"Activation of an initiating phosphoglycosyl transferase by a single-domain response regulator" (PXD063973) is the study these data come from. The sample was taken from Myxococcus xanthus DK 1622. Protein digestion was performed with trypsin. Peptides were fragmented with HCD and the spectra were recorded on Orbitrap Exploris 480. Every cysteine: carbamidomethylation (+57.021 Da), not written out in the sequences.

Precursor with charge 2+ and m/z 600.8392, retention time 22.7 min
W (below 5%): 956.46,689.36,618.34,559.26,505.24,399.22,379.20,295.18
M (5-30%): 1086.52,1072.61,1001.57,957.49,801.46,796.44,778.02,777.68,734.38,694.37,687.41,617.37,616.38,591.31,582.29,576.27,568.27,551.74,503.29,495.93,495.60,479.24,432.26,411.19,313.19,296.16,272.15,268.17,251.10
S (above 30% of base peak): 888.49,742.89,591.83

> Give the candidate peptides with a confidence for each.
QALSNALAGSLR, almost certain, 99%

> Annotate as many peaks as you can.
mz,ion
295.18,b3-H2O+
296.16,b3-NH3+
313.19,b3+
432.26,y4+
503.29,y5+
568.27,b6-NH3+
591.83,precursor-H2O++
616.38,y6+
687.41,y7+
801.46,y8+
888.49,y9+
1001.57,y10+
1072.61,y11+

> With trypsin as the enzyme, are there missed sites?
Missed sites: 0.

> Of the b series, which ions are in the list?
b3.

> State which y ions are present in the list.
y4, y5, y6, y7, y8, y9, y10 and y11.